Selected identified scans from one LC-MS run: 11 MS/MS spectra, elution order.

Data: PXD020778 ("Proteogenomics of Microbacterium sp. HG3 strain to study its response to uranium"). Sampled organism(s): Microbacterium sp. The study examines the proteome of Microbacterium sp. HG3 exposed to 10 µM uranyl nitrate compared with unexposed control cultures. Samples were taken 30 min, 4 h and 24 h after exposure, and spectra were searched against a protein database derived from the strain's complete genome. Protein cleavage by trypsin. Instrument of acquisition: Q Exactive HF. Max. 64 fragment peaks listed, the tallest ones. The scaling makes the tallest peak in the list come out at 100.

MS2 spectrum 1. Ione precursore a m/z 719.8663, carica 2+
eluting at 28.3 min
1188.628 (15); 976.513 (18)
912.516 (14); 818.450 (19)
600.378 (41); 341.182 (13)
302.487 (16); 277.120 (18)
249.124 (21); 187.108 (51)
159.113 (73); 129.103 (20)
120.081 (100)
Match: SVFESAAM[Oxidation]PDKLK
Match confidence: probable, 90%
Intensity explained: 96%
Backbone bonds with an ion: 4 of 12
Measured neutral mass: 1437.718 Da
Residues whose order the peaks leave open: S1-V2, F3-E4, S5-A6, A7-M8, P9-K13
Peaks accounted for: 120.081 -> immonium F; 159.113 -> a2; 187.108 -> b2; 600.378 -> y5; 249.124 -> internal-FE-CO; 129.103 -> y1-H2O; 818.450 -> y7; 277.120 -> internal-FE; 976.513 -> y9; 1188.628 -> y11-CH4SO; 912.516 -> y9-CH4SO; 341.182 -> internal-PDK

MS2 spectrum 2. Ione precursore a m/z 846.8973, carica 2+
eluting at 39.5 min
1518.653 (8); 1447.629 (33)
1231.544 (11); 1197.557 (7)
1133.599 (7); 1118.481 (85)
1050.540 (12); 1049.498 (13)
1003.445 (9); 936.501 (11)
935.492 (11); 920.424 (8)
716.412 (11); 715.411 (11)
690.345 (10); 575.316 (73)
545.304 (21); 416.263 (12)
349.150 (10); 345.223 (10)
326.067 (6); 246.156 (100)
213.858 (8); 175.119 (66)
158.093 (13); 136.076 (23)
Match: AGMLDRETEDLSEAR
Match confidence: probable, 90%
Intensity explained: 71%
Backbone bonds with an ion: 6 of 14
Measured neutral mass: 1691.780 Da
Residues whose order the peaks leave open: A1-E7, T8-E9, S12-E13
Peaks accounted for: 246.156 -> y2; 1118.481 -> b10; 575.316 -> y5; 175.119 -> y1; 1447.629 -> b13; 158.093 -> y1-NH3; 1231.544 -> b11; 690.345 -> y6; 1003.445 -> b9; 1518.653 -> b14; 920.424 -> y8

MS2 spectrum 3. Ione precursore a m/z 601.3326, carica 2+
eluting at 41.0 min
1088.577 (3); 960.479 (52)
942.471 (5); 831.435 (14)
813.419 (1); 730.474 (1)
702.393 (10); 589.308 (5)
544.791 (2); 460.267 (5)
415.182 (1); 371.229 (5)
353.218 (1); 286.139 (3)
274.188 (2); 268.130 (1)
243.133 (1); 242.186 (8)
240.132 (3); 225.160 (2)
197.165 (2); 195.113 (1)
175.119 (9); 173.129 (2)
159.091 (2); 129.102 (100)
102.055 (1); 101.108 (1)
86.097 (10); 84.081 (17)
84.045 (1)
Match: LKEELEWVR
Match confidence: secure, 99%
Intensity explained: 58%
Backbone bonds with an ion: 8 of 8
Measured neutral mass: 1200.651 Da
Residues whose order the peaks leave open: none
Peaks accounted for: 960.479 -> y7; 84.081 -> immonium K-NH3; 831.435 -> y6; 86.097 -> immonium L/I; 702.393 -> y5; 175.119 -> y1; 242.186 -> b2; 460.267 -> y3; 589.308 -> y4; 942.471 -> y7-H2O; 371.229 -> b3; 1088.577 -> y8; 225.160 -> b2-NH3; 544.791 -> y8^2; 159.091 -> immonium W; 274.188 -> y2; 353.218 -> b3-H2O; 102.055 -> immonium E; 84.045 -> immonium E-H2O; 101.108 -> immonium K; 813.419 -> y6-H2O; 243.133 -> internal-EL

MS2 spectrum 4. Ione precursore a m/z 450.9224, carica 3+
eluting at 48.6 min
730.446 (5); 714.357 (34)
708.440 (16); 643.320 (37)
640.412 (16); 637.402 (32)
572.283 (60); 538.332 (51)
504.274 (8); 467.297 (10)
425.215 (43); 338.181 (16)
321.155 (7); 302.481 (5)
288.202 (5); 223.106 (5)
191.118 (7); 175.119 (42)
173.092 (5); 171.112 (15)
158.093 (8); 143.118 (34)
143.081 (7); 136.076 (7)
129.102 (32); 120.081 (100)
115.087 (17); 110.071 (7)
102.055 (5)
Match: KGPIAAVAAFSYR
Match confidence: secure, 99%
Intensity explained: 84%
Backbone bonds with an ion: 8 of 12
Measured neutral mass: 1349.745 Da
Residues whose order the peaks leave open: K1-A5
Peaks accounted for: 120.081 -> immonium F; 572.283 -> y4; 538.332 -> b6; 425.215 -> y3; 175.119 -> y1; 643.320 -> y5; 143.118 -> internal-AV-CO; 714.357 -> y6; 637.402 -> b7; 115.087 -> internal-AA-CO; 708.440 -> b8; 338.181 -> y2; 171.112 -> internal-AV; 467.297 -> b5; 158.093 -> y1-NH3; 136.076 -> immonium Y; 143.081 -> internal-AA; 321.155 -> y2-NH3

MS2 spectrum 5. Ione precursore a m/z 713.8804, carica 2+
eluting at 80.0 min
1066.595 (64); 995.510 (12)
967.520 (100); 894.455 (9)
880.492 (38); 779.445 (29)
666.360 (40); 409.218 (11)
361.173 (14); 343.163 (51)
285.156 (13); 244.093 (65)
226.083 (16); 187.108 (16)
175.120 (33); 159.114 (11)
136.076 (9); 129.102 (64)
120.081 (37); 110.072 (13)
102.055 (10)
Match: SSSVVSTLSSAVFR
Match confidence: probable, 90%
Intensity explained: 76%
Backbone bonds with an ion: 6 of 13
Measured neutral mass: 1425.746 Da
Residues whose order the peaks leave open: S1-V4, S9-F13
Peaks accounted for: 967.520 -> y9; 244.093 -> b3-H2O; 1066.595 -> y10; 343.163 -> b4-H2O; 666.360 -> y6; 880.492 -> y8; 120.081 -> immonium F; 175.120 -> y1; 779.445 -> y7; 187.108 -> internal-SV; 361.173 -> b4; 159.114 -> internal-SV-CO

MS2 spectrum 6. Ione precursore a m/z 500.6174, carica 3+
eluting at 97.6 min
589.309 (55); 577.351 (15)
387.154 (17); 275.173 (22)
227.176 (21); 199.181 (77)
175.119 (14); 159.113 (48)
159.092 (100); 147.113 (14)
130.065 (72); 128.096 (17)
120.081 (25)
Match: LLLSWAQVWQQK
Match confidence: probable, 90%
Intensity explained: 58%
Backbone bonds with an ion: 4 of 11
Measured neutral mass: 1498.830 Da
Residues whose order the peaks leave open: L3-V8, W9-Q10
Peaks accounted for: 159.092 -> immonium W; 199.181 -> a2; 589.309 -> y4; 275.173 -> y2; 227.176 -> b2; 147.113 -> y1

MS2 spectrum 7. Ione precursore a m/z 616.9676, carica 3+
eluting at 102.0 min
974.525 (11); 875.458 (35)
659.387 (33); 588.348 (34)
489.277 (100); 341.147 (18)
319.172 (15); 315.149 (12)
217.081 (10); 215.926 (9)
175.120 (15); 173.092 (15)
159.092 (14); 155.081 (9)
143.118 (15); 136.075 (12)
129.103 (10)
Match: EASAMWQAVTDAVGISGR
Match confidence: probable, 90%
Intensity explained: 82%
Backbone bonds with an ion: 7 of 17
Measured neutral mass: 1847.881 Da
Residues whose order the peaks leave open: E1-A8, T10-D11, G14-I15, S16-G17
Peaks accounted for: 489.277 -> y5; 875.458 -> y9; 588.348 -> y6; 659.387 -> y7; 341.147 -> b4-H2O; 319.172 -> y3; 173.092 -> a2; 175.120 -> y1; 159.092 -> immonium W; 974.525 -> y10; 217.081 -> internal-TD

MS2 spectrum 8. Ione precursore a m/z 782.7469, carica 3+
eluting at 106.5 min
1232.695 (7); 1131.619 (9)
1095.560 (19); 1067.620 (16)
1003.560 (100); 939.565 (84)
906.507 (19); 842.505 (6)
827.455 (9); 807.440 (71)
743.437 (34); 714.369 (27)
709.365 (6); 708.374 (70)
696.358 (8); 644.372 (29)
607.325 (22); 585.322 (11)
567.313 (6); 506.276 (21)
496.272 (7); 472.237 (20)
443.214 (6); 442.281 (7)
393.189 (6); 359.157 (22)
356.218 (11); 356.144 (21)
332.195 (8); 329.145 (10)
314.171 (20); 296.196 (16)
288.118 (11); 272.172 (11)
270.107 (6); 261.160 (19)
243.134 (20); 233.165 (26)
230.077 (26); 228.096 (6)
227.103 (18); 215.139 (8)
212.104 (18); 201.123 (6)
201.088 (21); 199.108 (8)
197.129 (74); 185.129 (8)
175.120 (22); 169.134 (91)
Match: ASAELLELAESTGAPVVTTLM[Oxidation]AR
Match confidence: secure, 99%
Intensity explained: 83%
Backbone bonds with an ion: 14 of 22
Measured neutral mass: 2345.219 Da
Residues whose order the peaks leave open: A1-E4, A9-T12, G13-A14, M21-A22
Peaks accounted for: 1003.560 -> y9; 169.134 -> internal-PV-CO; 939.565 -> y9-CH4SO; 197.129 -> internal-PV; 807.440 -> y7; 708.374 -> y6; 743.437 -> y7-CH4SO; 644.372 -> y6-CH4SO; 714.369 -> b7; 607.325 -> y5; 359.157 -> b4; 175.120 -> y1; 201.088 -> internal-AE; 506.276 -> y4; 314.171 -> internal-AEL; 243.134 -> internal-EL; 472.237 -> b5; 906.507 -> y8; 212.104 -> b3-H2O; 296.196 -> internal-PVV; 1067.620 -> y11-CH4SO; 585.322 -> b6; 288.118 -> internal-SAE; 356.218 -> internal-ELL; 1131.619 -> y11; 827.455 -> b8; 215.139 -> internal-TL; 185.129 -> internal-LA; 696.358 -> b7-H2O; 442.281 -> y4-CH4SO; 201.123 -> internal-VT; 393.189 -> y3; 842.505 -> y8-CH4SO; 270.107 -> internal-SAE-H2O; 443.214 -> internal-ELAE; 567.313 -> b6-H2O

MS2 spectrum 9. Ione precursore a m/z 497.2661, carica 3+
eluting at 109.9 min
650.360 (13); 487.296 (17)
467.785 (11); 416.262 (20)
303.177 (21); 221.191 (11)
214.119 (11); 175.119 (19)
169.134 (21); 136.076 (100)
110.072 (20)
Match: VNPVMDALYALGAR
Match confidence: probable, 90%
Intensity explained: 76%
Backbone bonds with an ion: 6 of 13
Measured neutral mass: 1488.776 Da
Residues whose order the peaks leave open: V1-N2, P3-L8, G12-A13
Peaks accounted for: 136.076 -> immonium Y; 303.177 -> y3; 416.262 -> y4; 175.119 -> y1; 487.296 -> y5; 650.360 -> y6; 214.119 -> b2

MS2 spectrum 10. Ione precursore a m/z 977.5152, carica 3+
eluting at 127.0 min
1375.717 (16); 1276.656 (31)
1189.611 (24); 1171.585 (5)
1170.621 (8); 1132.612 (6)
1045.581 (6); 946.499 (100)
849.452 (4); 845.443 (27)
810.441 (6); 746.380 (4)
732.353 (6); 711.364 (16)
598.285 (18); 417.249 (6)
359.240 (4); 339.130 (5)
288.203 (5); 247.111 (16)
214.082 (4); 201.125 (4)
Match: VM[Oxidation]VESGLLPDGSLQLVSGSVPGLFDELR
Match confidence: probable, 90%
Intensity explained: 84%
Backbone bonds with an ion: 12 of 27
Measured neutral mass: 2929.524 Da
Residues whose order the peaks leave open: V1-M2, V3-L7, P9-L15, G22-D25, L27-R28
Peaks accounted for: 946.499 -> y8; 1276.656 -> y12; 845.443 -> b8; 1189.611 -> y11; 598.285 -> internal-PDGSLQ; 247.111 -> b2; 1375.717 -> y13; 1132.612 -> y10; 732.353 -> b7; 1045.581 -> y9; 417.249 -> y3; 288.203 -> y2; 849.452 -> y7; 201.125 -> internal-SL

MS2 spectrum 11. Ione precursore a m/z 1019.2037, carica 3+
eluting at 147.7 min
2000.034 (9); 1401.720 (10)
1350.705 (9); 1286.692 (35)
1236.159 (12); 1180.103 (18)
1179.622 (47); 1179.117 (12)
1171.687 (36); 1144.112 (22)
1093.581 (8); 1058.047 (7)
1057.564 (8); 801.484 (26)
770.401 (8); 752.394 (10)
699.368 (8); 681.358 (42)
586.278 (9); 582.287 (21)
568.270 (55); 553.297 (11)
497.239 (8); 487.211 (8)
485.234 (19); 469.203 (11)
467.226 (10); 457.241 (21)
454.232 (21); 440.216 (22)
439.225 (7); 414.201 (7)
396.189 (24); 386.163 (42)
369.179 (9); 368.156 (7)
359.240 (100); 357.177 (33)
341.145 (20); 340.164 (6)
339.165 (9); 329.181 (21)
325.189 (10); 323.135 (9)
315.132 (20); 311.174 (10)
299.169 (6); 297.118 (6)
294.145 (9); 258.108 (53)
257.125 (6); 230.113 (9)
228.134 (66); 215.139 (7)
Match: VGAEGATIATAVLNALSDDDVRDLITDLAR
Match confidence: probable, 90%
Intensity explained: 63%
Backbone bonds with an ion: 13 of 29
Measured neutral mass: 3054.589 Da
Residues whose order the peaks leave open: V1-A3, T10-A11, V12-D18, V21-D23, L24-D27, L28-R30
Peaks accounted for: 359.240 -> y3; 228.134 -> b3; 568.270 -> b7-H2O; 258.108 -> internal-GAE; 681.358 -> b8-H2O; 1171.687 -> y10; 1286.692 -> y11; 357.177 -> b4; 801.484 -> y7; 396.189 -> b5-H2O; 329.181 -> a4; 457.241 -> y4-NH3; 315.132 -> internal-GAEG; 485.234 -> b6; 1179.117 -> y22^2; 1401.720 -> y12; 752.394 -> b9-H2O; 467.226 -> b6-H2O; 586.278 -> b7; 339.165 -> b4-H2O; 230.113 -> internal-GAT; 770.401 -> b9; 1057.564 -> y19^2; 699.368 -> b8; 215.139 -> internal-TI; 414.201 -> b5